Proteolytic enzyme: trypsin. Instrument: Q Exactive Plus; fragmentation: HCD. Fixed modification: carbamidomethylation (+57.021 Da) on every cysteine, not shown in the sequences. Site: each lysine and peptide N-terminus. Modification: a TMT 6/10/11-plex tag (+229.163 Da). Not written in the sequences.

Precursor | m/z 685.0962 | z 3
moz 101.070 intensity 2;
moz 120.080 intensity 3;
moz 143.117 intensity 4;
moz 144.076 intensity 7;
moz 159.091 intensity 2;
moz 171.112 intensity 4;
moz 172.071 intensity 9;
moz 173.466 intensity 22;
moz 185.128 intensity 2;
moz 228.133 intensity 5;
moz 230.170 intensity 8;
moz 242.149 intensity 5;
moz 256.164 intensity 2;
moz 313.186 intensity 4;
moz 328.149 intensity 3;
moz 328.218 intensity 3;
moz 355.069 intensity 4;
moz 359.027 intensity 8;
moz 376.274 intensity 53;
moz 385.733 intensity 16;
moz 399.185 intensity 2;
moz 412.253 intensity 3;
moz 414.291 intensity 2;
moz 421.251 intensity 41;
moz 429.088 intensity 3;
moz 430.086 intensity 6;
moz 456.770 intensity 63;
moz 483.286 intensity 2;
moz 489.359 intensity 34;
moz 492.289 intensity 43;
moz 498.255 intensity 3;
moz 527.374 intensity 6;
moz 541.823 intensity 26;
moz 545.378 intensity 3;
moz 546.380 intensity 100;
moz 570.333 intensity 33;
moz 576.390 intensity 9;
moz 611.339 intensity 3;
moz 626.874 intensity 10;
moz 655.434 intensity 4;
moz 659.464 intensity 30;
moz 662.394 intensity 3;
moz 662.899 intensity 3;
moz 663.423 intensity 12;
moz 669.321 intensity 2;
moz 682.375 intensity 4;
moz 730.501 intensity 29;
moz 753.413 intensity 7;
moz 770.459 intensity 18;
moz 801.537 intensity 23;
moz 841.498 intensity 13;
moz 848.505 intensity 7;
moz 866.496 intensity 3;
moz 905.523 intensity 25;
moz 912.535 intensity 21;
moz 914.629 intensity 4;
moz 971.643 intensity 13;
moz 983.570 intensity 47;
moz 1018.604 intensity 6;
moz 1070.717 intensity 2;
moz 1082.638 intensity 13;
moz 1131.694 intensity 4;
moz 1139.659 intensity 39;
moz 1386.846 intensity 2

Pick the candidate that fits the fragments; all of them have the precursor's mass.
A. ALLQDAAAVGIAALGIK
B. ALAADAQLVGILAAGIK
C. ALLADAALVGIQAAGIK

Answer: A (ALLQDAAAVGIAALGIK).

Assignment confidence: high, 99%
Peak identities: 101.070: Imm-Q, 143.117: internal AV-CO, 171.112: internal AV, 185.128: internal IA, 228.133: internal AVG, 230.170: intact tag, 242.149: internal LQ, 256.164: internal IAA, 313.186: internal AAAV, 376.274: y(1), 414.291: b(2), 489.359: y(2), 527.374: b(3), 546.380: y(3), 655.434: b(4), 659.464: y(4), 730.501: y(5), 770.459: b(5), 801.537: y(6), 841.498: b(6), 912.535: b(7), 914.629: y(7), 971.643: y(8), 983.570: b(8), 1070.717: y(9), 1082.638: b(9), 1139.659: b(10)